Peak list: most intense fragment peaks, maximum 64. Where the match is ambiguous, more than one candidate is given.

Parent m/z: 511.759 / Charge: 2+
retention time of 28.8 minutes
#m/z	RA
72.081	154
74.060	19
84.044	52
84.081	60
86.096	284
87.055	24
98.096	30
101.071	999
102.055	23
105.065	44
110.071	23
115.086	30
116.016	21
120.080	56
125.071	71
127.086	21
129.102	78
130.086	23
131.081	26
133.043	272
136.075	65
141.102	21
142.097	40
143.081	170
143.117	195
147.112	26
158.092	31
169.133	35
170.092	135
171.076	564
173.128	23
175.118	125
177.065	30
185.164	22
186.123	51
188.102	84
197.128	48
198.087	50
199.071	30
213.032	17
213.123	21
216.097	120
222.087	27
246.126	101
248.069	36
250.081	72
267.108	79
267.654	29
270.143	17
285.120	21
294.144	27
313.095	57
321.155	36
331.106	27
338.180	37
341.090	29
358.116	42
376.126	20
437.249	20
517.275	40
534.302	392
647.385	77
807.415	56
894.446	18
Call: [Carbamidomethyl]-ASC[Carbamidomethyl]LPVYR [good, 85%]
Modified residues: carbamidomethylation on the N-terminus and carbamidomethylation on C3
Explained intensity: 56%
Bond coverage: 7 of 7
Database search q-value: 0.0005
Order not fixed by the main ion series: none
Fragment assignments:
72.081 imm(V)
86.096 imm(L/I)
101.071 a1
133.043 imm(C(cam))
136.075 imm(Y)
158.092 y1-NH3
169.133 internal PV-CO
175.118 y1
188.102 a2
197.128 internal PV
198.087 b2-H2O
216.097 b2
248.069 internal SC[Carbamidomethyl]
267.654 y4²⁺
321.155 y2-NH3
338.180 y2
358.116 b3-H2O
376.126 b3
437.249 y3
517.275 y4-NH3
534.302 y4
647.385 y5
807.415 y6
894.446 y7

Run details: Digested with trypsin. Peptides were fragmented with HCD.